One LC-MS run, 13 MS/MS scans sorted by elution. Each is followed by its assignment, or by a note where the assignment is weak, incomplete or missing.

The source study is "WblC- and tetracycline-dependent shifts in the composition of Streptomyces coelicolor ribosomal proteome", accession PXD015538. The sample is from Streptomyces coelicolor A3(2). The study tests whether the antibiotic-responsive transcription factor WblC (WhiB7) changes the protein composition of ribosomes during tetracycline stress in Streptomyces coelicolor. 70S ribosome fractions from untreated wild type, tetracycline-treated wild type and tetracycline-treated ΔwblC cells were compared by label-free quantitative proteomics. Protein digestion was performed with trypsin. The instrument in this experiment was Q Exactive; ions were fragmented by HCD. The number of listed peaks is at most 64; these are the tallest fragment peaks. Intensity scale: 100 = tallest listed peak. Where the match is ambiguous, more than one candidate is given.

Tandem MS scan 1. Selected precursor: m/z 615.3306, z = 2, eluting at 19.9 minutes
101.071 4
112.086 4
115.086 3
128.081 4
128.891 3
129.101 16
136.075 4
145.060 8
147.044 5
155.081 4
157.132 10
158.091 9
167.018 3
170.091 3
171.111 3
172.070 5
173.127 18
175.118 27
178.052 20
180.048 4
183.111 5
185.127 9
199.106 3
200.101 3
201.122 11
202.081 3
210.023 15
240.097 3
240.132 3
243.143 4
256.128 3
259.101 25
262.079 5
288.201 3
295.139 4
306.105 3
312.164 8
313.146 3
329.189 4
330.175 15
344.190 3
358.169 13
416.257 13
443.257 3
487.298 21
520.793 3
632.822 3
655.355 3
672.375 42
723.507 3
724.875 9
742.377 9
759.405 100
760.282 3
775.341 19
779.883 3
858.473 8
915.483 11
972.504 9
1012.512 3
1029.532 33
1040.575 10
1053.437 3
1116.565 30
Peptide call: ISGGGVSGQAGALR - 99%
Matched intensity: 66% | Protein: Small ribosomal subunit protein uS9 (rpsI, Q53875)
Ion assignments:
101.07 immonium Q
112.09 immonium R-NH3
145.06 SG internal
157.13 AL-CO internal
158.09 y1-NH3
172.07 GGG internal
173.13 a2
175.12 y1
183.11 b2-H2O
185.13 AL internal
200.10 QA internal
201.12 b2
202.08 SGG internal
240.13 b3-H2O
259.10 SGGG internal
288.20 y2
416.26 y4
487.30 y5
655.36 y7-NH3
672.38 y7
742.38 y8-NH3
759.41 y8
858.47 y9
915.48 y10
972.50 y11
1012.51 y12-NH3
1029.53 y12
1116.57 y13

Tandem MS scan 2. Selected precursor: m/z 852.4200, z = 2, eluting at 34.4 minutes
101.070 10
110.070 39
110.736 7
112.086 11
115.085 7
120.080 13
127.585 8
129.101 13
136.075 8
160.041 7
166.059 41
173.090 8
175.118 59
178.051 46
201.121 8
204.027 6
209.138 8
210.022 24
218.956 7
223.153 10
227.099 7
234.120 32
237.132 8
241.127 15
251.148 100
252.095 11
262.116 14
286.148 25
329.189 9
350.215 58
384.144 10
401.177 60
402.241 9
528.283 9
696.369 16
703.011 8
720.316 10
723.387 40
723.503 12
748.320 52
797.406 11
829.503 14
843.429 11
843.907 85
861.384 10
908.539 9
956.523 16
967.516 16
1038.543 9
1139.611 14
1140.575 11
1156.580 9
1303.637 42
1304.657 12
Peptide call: REDFAEIAQQNVQR - 90%
Matched intensity: 33%
Ion assignments:
101.07 immonium Q
112.09 immonium R-NH3
120.08 immonium F
175.12 y1
286.15 b2
384.14 b3-NH3
401.18 b3
402.24 y3
748.32 b6
843.43 y7
843.91 parent-NH3²⁺
956.52 y8
1156.58 y10

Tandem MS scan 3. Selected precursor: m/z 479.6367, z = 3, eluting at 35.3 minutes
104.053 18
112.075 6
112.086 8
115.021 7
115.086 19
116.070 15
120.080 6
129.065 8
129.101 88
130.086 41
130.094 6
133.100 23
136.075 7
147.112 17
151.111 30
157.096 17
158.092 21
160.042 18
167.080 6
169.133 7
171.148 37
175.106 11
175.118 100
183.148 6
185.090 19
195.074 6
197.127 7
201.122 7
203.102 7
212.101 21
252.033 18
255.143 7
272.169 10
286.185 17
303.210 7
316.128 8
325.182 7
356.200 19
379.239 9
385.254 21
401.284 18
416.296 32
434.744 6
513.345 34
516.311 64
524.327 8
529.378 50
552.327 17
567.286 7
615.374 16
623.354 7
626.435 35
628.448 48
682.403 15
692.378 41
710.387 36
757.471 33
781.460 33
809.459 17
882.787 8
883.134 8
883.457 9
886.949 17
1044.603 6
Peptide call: AGARPVASVVLLKR - 99%
Matched intensity: 37% | Protein: RNA-binding protein (SCO2137, Q9X7Z6)
Ion assignments:
112.09 immonium R-NH3
129.07 b2
158.09 y1-NH3
175.12 y1
286.19 y2-NH3
303.21 y2
356.20 b4
416.30 y3
524.33 a6
529.38 y4
552.33 b6
623.35 b7
628.45 y5
692.38 b8-H2O
710.39 b8
781.46 a9
809.46 b9

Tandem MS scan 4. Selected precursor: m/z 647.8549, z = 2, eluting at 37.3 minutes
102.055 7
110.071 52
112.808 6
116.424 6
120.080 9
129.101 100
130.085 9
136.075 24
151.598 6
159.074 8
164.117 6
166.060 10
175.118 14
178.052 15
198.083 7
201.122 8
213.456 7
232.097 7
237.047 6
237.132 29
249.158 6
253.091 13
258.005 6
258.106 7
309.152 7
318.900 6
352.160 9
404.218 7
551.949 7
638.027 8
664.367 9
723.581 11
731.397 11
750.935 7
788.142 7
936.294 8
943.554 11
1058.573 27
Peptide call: VHDLVIVDTAGR - 90%
Matched intensity: 32% | Protein: Signal recognition particle protein (ffh, O69874)
Ion assignments:
110.07 immonium H
175.12 y1
237.13 b2
352.16 b3
404.22 y4
731.40 y7
943.55 y9
1058.57 y10

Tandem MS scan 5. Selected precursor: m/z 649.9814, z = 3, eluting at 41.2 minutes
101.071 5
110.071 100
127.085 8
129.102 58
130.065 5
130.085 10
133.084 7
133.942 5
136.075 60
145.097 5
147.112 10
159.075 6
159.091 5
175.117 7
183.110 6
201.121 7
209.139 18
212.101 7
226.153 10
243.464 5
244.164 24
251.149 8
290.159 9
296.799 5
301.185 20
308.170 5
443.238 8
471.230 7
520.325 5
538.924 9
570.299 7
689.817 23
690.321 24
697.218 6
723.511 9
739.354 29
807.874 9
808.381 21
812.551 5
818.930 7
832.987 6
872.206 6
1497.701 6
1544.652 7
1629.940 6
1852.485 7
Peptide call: YGLHVAADRWEEGYGPK - 90%
Matched intensity: 69% | Protein: DUF3027 domain-containing protein (SCO4330, Q9KXM7)
Ion assignments:
110.07 immonium H
129.10 y1-H2O
130.09 y1-NH3
136.08 immonium Y
147.11 y1
159.09 immonium W
226.15 y2-H2O
244.16 y2
251.15 LH internal
301.19 y3
308.17 GLH internal
443.24 a4
471.23 b4
538.92 y14³⁺
570.30 b5
689.82 y12²⁺
690.32 y12²⁺+i
739.35 y13²⁺
807.87 y14²⁺

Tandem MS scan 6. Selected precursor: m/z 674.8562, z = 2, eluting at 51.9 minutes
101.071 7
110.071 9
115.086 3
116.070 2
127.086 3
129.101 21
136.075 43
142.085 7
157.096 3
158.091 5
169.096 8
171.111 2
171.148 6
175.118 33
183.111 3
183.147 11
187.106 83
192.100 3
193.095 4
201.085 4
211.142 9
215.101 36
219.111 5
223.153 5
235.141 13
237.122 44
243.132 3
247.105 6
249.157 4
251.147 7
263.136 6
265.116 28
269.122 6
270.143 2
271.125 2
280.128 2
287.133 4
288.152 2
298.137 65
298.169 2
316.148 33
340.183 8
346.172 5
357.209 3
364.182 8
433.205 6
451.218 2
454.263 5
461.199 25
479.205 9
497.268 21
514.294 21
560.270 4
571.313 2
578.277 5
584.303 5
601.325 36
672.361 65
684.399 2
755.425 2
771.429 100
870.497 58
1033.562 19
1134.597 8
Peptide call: DVTYVVASPLER - 99%
Matched intensity: 86% | Protein: Phosphoglycerate mutase (SCO4470, Q9F2R9)
Ion assignments:
136.08 immonium Y
158.09 y1-NH3
171.11 VA internal
175.12 y1
183.15 PL-CO internal
187.11 a2
211.14 PL internal
215.10 b2
235.14 YV-CO internal
237.12 TY-CO internal
243.13 LE internal
247.11 TY-H2O internal
263.14 YV internal
265.12 TY internal
287.13 y2-NH3
288.15 a3
298.14 b3-H2O
316.15 b3
340.18 PLE internal
346.17 VTY-H2O internal
357.21 VVAS internal
364.18 VTY internal
451.22 a4
461.20 b4-H2O
479.21 b4
497.27 y4-NH3
514.29 y4
560.27 b5-H2O
578.28 b5
584.30 y5-NH3
601.33 y5
672.36 y6
771.43 y7
870.50 y8
1033.56 y9
1134.60 y10

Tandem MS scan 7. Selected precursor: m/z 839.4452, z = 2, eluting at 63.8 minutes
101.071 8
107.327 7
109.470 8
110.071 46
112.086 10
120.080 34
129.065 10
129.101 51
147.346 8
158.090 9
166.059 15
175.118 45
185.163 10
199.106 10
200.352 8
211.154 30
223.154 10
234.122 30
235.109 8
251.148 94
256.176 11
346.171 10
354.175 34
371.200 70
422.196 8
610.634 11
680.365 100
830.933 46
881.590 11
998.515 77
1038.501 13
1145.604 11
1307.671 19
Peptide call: RVDILSQADFGITSR - 90%
Matched intensity: 55% | Protein: histidine kinase (cvnA13, Q9ADJ6)
Ion assignments:
101.07 immonium Q
112.09 immonium R-NH3
120.08 immonium F
158.09 y1-NH3
175.12 y1
256.18 b2
346.17 y3-NH3
354.18 b3-NH3
371.20 b3
680.37 y6
830.93 parent-NH3²⁺
998.52 b9
1145.60 b10
1307.67 y12

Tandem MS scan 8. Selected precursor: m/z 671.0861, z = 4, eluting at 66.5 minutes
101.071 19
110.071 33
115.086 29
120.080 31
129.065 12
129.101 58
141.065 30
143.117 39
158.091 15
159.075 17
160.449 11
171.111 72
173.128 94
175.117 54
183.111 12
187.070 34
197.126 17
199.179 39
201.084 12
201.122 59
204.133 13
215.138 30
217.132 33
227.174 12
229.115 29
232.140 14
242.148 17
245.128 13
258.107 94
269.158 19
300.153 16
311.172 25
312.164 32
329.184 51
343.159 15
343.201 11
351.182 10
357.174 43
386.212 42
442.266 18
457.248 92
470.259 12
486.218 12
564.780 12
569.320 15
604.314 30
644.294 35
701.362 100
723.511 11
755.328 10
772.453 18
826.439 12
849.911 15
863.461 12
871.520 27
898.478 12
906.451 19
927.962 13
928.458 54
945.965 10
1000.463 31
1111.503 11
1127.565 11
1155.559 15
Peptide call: ADAVEILDPSKDRIEAPC(+57.02)PFAGPGR - 90%
Matched intensity: 36% | Protein: Uncharacterized RNA methyltransferase SCO5901 (SCO5901, O54099)
Ion assignments:
120.08 immonium F
158.09 y1-NH3
159.08 a2
175.12 y1
187.07 b2
232.14 y2
258.11 b3
300.15 AVE internal
312.16 y3-NH3
357.17 b4
386.21 y4
457.25 y5
486.22 b5
604.31 y6
701.36 y7
906.45 b9-H2O
927.96 y17²⁺

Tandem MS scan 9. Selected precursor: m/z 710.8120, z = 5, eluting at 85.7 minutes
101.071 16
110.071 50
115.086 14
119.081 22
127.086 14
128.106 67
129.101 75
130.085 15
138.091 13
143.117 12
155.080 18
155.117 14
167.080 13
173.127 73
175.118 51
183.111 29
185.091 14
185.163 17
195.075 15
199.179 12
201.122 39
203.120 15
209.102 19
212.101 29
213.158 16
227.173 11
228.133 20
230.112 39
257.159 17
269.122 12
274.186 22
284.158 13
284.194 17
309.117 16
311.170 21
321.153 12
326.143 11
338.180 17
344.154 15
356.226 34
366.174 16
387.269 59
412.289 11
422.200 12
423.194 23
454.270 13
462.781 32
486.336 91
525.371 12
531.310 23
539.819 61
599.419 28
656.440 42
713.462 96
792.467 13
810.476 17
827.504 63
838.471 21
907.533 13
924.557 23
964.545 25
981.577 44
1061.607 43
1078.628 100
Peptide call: VTTQNLTVHAVDAEKGLLLIKGAVPGPNGGLVLVR - 90%
Matched intensity: 78% | Protein: Large ribosomal subunit protein uL3 (rplC, Q9L0E0)
Ion assignments:
101.07 immonium Q
110.07 immonium H
127.09 PG-CO internal
155.08 PG internal
173.13 a2
175.12 y1
183.11 b2-H2O
185.16 LV-CO internal
199.18 LL-CO internal
201.12 b2
209.10 HA internal
212.10 PN internal
213.16 LV internal
227.17 LL internal
228.13 NL internal
230.11 TQ internal
257.16 y2-NH3
269.12 GPN internal
274.19 y2
284.16 b3-H2O
284.19 GLL internal
326.14 GPNG internal
338.18 TVH internal
344.15 TQN internal
356.23 KGAV internal
366.17 PGPN internal
387.27 y3
412.29 KGLL internal
423.19 HAVD internal
454.27 y9-NH3²⁺
462.78 y9²⁺
486.34 y4
531.31 y11-NH3²⁺
539.82 y11²⁺
599.42 y5
656.44 y6
713.46 y7
810.48 y8-NH3
827.50 y8
907.53 y9-NH3
924.56 y9
964.55 y10-NH3
981.58 y10
1061.61 y11-NH3
1078.63 y11

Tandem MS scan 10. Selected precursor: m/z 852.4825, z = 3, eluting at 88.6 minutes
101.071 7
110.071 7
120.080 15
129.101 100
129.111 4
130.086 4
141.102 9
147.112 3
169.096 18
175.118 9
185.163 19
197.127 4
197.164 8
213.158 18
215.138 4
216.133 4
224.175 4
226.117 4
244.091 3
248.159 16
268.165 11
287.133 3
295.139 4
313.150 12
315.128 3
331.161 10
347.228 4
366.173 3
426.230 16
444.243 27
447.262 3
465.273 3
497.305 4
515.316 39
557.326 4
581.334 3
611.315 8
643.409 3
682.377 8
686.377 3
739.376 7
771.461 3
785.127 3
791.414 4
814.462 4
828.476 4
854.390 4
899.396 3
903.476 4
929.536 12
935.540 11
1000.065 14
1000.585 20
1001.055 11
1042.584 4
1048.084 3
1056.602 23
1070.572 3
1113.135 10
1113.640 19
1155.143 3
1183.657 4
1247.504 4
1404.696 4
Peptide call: DSKLIEGAIRDLTTITGQKPAVTK - 90%
Matched intensity: 61% | Protein: Large ribosomal subunit protein uL5 (rplE, Q9L0C8)
Ion assignments:
101.07 immonium Q
129.10 y1-H2O
130.09 y1-NH3
147.11 y1
248.16 y2
268.17 PAV internal
287.13 TGQ internal
313.15 b3-H2O
331.16 b3
347.23 y3
426.23 b4-H2O
444.24 b4
465.27 y9²⁺
497.31 y5-H2O
515.32 y5
557.33 b5
643.41 y6
686.38 b6
771.46 y7
785.13 y22³⁺
828.48 y8
929.54 y9
935.54 y18²⁺
1000.07 y19²⁺
1048.08 y20-NH3²⁺
1056.60 y20²⁺
1113.14 y21²⁺
1113.64 y21²⁺+i
Likely also present: DIHPEYVETQVSC(+57.02)TC(+57.02)GASFTTR (3+, m/z 853.37): y1 175.12, b3 366.17, y5 611.32, y8 899.40, y11 1247.50

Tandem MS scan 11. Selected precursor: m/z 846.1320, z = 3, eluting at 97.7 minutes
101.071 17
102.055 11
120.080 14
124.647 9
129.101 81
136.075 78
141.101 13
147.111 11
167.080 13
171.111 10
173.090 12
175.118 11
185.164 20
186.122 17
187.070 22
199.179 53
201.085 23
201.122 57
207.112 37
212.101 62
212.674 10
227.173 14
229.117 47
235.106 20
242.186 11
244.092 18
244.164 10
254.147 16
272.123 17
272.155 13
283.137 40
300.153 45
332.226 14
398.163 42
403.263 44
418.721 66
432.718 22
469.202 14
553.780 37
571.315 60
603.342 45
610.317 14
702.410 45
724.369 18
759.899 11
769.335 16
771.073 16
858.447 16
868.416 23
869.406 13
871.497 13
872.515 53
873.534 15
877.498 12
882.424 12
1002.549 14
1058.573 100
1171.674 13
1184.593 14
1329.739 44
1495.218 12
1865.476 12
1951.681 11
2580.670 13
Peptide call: LLPNADATAAGVLGTLGEGLVAEAGKK - 90%
Matched intensity: 42% | Protein: Secreted protein (SCO2321, Q9KXJ9)
Ion assignments:
102.06 immonium E
129.10 y1-H2O
147.11 y1
199.18 a2
227.17 b2
244.09 GEG internal
272.12 AEA internal
283.14 PNA internal
300.15 LGE internal
332.23 y3
398.16 PNAD internal
403.26 y4
469.20 PNADA internal
603.34 y6
702.41 y7
872.52 y9
1058.57 y11
1171.67 y12
1329.74 y14

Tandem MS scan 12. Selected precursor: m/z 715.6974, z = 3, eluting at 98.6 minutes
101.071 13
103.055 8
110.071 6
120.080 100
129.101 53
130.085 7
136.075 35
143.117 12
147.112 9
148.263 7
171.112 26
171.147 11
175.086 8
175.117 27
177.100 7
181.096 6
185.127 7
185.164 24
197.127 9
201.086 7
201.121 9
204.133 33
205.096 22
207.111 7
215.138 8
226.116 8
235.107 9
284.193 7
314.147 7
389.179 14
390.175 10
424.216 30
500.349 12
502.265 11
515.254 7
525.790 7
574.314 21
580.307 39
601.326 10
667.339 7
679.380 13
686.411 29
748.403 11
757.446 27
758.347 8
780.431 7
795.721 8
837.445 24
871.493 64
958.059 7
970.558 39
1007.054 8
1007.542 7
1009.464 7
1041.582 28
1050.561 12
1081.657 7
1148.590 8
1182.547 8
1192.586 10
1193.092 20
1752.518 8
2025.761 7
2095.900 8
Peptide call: FSFTALVVVGDGDGTVGVGYGK - 90%
Matched intensity: 38% | Protein: Small ribosomal subunit protein uS5 (rpsE, P46790)
Ion assignments:
120.08 immonium F
129.10 y1-H2O
130.09 y1-NH3
136.08 immonium Y
147.11 y1
204.13 y2
207.11 a2
235.11 b2
284.19 ALV internal
424.22 y4
580.31 y6
667.34 b6
679.38 y7
748.40 b7-H2O
780.43 y8
837.45 y9

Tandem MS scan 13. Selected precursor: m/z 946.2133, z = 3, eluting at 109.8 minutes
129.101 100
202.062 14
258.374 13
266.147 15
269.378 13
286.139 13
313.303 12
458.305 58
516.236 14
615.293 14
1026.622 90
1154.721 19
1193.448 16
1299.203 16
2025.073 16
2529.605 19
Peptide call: IKEEDGIVTGTVIEVVKGGLILDIGLR - 60%
Ion assignments:
286.14 DGI internal
458.31 y4
615.29 b5
1026.62 y10
1154.72 y11